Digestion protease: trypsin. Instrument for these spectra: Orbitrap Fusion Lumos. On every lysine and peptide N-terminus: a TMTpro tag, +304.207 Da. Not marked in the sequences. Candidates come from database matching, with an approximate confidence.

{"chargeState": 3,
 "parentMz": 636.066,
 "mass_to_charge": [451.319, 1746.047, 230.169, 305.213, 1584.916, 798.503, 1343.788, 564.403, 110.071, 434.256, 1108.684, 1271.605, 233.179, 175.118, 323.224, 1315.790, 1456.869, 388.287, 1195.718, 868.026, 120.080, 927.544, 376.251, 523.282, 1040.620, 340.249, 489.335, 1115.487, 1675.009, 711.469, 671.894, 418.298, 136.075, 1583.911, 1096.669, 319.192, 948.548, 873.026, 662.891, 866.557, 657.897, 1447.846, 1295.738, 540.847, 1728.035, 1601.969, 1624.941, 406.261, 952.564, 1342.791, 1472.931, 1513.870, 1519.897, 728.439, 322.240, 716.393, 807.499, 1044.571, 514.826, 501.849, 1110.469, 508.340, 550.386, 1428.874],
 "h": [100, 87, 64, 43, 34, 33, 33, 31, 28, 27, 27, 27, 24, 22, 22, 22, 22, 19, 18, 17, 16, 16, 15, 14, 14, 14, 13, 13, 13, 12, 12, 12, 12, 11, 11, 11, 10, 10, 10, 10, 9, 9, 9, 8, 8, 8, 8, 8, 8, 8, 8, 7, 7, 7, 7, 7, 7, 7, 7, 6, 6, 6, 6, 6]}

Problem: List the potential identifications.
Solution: EKLESFIK
How sure: 99%

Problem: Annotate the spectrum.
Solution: F immonium = 120.08 | intact tag = 305.21 | a1 = 406.26 | b1 = 434.26 | y1 = 451.32 | y2 = 564.40 | b6-H2O^2 = 662.89 | b6^2 = 671.89 | y3 = 711.47 | b7^2 = 728.44 | y4 = 798.50 | b2 = 866.56 | y5 = 927.54 | y6 = 1040.62 | b4 = 1108.68 | b5 = 1195.72 | b6 = 1342.79 | y7 = 1472.93

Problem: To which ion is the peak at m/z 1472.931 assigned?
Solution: Peak m/z 1472.931 -> y7: the last 7 residues (KLESFIK), charge 1+.

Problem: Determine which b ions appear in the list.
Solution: b1, b2, b4, b5, b6 and b7.